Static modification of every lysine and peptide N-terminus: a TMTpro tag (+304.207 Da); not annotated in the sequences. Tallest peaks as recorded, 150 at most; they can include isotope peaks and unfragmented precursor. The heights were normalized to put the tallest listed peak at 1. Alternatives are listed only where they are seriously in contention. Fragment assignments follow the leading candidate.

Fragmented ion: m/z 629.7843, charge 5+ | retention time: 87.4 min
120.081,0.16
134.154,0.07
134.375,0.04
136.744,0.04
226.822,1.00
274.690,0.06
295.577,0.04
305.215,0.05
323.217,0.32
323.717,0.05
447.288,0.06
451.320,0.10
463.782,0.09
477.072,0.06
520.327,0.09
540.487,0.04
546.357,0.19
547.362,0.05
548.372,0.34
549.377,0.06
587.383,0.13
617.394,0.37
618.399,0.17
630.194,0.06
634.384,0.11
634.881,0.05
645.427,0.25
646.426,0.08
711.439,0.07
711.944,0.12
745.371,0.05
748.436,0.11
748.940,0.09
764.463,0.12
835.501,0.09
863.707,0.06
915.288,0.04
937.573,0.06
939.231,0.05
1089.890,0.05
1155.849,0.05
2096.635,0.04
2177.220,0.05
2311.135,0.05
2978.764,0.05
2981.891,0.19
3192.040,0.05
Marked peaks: 451.320 (y1) | 548.372 (y2) | 274.690 (y2^2) | 645.427 (y3) | 323.217 (y3^2) | 447.288 (b2) | 546.357 (b3) | 617.394 (b4) | 764.463 (b5) | 835.501 (b6) | 711.439 (b9^2) | 937.573 (b13^2) | 748.436 (y11-18^2) | 587.383 (internal-PGK) | 120.081 (F immonium) | 305.215 (whole tag) | 134.154 (reporter) | 323.717 (y3^2 M+1) | 547.362 (b3 M+1) | 549.377 (y2 M+1) | 618.399 (b4 M+1) | 646.426 (y3 M+1) | 748.940 (y11-18^2 M+1)
Call: AAVAFAPGKPLEIVEIDVAPPK
Estimated confidence: 0.90
Other possibilities: -
Mods: only the fixed ones
Theoretical neutral mass: 3143.8780 Da
Precursor mass error: +2.3 ppm
Share of listed intensity explained: 55%
Backbone bonds with an ion: 10 of 21
Order taken from the database: A1-A2, P7-K9, P10-I13, V14-A19

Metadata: Enzymatic digestion was performed using trypsin. The instrument used was Orbitrap Fusion Lumos.